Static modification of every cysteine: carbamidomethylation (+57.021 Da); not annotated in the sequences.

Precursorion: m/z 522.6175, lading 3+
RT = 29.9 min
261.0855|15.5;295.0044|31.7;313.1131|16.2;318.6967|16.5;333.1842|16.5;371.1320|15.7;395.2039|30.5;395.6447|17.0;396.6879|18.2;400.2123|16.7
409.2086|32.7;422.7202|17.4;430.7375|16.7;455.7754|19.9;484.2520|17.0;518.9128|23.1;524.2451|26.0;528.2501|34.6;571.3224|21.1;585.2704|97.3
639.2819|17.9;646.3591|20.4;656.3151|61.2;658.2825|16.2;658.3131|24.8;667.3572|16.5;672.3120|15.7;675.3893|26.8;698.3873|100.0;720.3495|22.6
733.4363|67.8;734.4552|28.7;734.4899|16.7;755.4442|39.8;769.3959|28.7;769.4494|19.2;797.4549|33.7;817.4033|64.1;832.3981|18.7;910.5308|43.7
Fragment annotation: {"y5": 528.2501, "y6": 585.2704, "y7": 656.3151, "y8": 769.3959, "b6": 698.3873, "b7": 797.4549, "b8": 910.5308, "b8++": 455.7754, "y7-NH3": 639.2819}
Peptide call: LRELEGVLAGE(-h2o)GQGR
Certainty: 0.35
Measured neutral mass: 1564.831 Da

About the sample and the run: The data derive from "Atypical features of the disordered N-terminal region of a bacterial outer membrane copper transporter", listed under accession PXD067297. organism=Caulobacter vibrioides NA1000. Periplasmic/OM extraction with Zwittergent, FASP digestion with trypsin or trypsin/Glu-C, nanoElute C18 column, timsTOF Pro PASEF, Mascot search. Recorded for this sample: strain: NA1000; medium: PYE. The protease here was trypsin. Recorded on timsTOF Pro.